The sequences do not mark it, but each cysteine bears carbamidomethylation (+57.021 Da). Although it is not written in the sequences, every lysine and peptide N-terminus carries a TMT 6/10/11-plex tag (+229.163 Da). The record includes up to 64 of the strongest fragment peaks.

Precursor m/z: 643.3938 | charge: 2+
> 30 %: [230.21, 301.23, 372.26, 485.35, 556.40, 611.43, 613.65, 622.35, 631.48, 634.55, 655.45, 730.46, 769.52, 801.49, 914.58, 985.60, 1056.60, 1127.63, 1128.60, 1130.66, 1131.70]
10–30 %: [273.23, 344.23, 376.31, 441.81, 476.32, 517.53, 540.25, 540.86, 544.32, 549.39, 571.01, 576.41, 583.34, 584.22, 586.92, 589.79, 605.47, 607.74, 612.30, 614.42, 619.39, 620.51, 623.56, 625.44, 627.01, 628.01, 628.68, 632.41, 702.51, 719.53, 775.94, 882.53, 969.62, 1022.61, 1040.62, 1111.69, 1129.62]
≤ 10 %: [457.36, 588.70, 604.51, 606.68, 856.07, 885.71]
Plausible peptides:
1. AALAVNISAAR (99%)
Modifications: only the fixed ones
Formula: C53[13C]4H101N16[15N]O16
Calculated monoisotopic mass: 1284.7717 Da
Backbone bonds with an ion: 10 of 10
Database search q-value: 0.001
Protein match: T-complex protein 1 subunit zeta (CCT6A, P40227)
Precursor neutral mass: 1284.773 Da
Order taken from the database: none
Ions assigned:
p-H2O²⁺: 634.55
y8: 801.49
y10: 985.60
b4: 556.40
y6: 631.48
b3: 485.35
y9: 914.58
b6: 769.52
b2: 372.26
b5: 655.45
y7: 730.46
b1: 301.23
b7: 882.53
b10: 1111.69
y6 isotope: 632.41
b8: 969.62
a1: 273.23
b9-H2O: 1022.61
a2: 344.23
b9: 1040.62
a3: 457.36

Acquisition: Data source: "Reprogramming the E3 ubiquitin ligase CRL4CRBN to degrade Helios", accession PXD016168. In terms of species, the sample is from Homo sapiens. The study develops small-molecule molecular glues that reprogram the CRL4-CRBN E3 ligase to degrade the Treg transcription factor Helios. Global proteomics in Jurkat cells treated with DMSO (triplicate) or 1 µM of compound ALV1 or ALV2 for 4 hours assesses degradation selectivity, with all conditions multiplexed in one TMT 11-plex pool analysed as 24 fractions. Sample conditions: run type: fraction series; strain: Jurkat; material: cells; health: T-cell acute lymphoblastic leukemia cell line; time: 4 hours; tmt channels: vehicle (DMSO) x3, ALV1 1 µM, ALV2 1 µM; fraction: 3. enzyme=trypsin. The mass spectrometer used was Orbitrap Fusion Lumos, with CID as the fragmentation method. Expect fragment mass errors of up to 0.5 m/z.